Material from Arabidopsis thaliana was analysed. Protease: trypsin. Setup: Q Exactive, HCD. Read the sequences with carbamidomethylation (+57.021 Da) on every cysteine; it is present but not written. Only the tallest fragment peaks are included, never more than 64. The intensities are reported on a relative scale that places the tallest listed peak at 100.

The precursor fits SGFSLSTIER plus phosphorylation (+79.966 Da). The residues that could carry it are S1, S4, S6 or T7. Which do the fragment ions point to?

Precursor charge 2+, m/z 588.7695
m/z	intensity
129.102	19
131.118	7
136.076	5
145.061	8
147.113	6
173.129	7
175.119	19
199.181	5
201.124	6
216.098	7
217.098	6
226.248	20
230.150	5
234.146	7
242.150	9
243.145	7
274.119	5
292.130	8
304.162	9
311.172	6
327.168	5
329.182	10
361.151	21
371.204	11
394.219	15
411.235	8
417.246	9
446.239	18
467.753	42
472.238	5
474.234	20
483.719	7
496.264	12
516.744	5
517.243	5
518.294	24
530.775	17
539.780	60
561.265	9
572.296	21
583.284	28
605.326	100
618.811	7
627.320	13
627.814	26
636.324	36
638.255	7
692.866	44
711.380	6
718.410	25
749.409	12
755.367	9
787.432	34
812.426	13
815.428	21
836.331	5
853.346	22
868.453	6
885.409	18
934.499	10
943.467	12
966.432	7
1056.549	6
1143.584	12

The location is S4: SGFS[+79.9663]LSTIER. A modification at S4 accounts for y5 at 605.326 and y6 at 718.410, whereas one at S6 does not. Localization to S4 is in line with b2 at 145.061, b3 at 292.130 and y7 at 885.409; localization to S1 is not. y4 at 518.294, y5 at 605.326 and y6 at 718.410 can be explained by S4 but not by T7.

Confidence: very high, 99%
Peak annotations: 175.119 = y1, 304.162 = y2, 417.246 = y3, 518.294 = y4, 605.326 = y5, 718.410 = y6, 885.409 = y7, 516.744 = y8^2, 145.061 = b2, 292.130 = b3, 787.432 = y7-H3PO4, 394.219 = y7-H3PO4^2, 934.499 = y8-H3PO4, 467.753 = y8-H3PO4^2, 496.264 = y9-H3PO4^2, 274.119 = b3-H2O, 361.151 = b4-H3PO4, 474.234 = b5-H3PO4, 561.265 = b6-H3PO4, 539.780 = precursor-H3PO4^2, 173.129 = internal LS-CO, 201.124 = internal LS, 517.243 = y8^2 iso1